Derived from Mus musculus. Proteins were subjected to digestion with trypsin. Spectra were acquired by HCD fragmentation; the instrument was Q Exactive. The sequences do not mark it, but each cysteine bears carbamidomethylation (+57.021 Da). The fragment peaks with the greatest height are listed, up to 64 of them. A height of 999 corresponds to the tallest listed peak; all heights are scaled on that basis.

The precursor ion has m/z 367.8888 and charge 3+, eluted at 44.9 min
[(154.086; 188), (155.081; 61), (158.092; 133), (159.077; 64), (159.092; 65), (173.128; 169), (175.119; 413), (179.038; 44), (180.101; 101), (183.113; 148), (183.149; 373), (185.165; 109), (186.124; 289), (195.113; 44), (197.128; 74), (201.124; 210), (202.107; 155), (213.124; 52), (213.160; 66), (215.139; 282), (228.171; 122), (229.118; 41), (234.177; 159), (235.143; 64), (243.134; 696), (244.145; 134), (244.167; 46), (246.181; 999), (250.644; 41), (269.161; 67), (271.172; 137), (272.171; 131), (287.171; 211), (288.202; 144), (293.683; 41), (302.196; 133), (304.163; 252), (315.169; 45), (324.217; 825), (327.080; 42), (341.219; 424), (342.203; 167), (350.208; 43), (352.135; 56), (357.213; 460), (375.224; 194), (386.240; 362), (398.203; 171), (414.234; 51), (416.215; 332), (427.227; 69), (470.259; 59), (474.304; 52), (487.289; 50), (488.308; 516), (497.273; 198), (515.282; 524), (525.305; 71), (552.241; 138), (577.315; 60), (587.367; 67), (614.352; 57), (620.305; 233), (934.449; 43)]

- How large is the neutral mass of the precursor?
  The m/z less the proton mass (1.00728), all multiplied by 3, is 1100.645 Da.

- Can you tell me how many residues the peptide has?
  It contains 10 residues.

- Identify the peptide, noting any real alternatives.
  TGKEVVLEVK, almost certain

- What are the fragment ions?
  159.077: b2; 228.171: y2-H2O; 246.181: y2; 269.161: b3-H2O; 287.171: b3; 342.203: internal VLE; 357.213: y3-H2O; 375.224: y3; 398.203: b4-H2O; 414.234: internal GKEV; 416.215: b4; 487.289: a5; 488.308: y4; 497.273: b5-H2O; 515.282: b5; 614.352: b6

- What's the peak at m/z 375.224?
  The peak at m/z 375.224 is y3: the last 3 residues (EVK), charge 1+.

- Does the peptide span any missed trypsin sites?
  1 skipped, after K3.

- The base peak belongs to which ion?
  Ion y2 is the peak at m/z 246.181: the last 2 residues (VK), charge 1+.

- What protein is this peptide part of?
  Alpha-1-syntrophin (Snta1, Q61234), residues 152 to 161.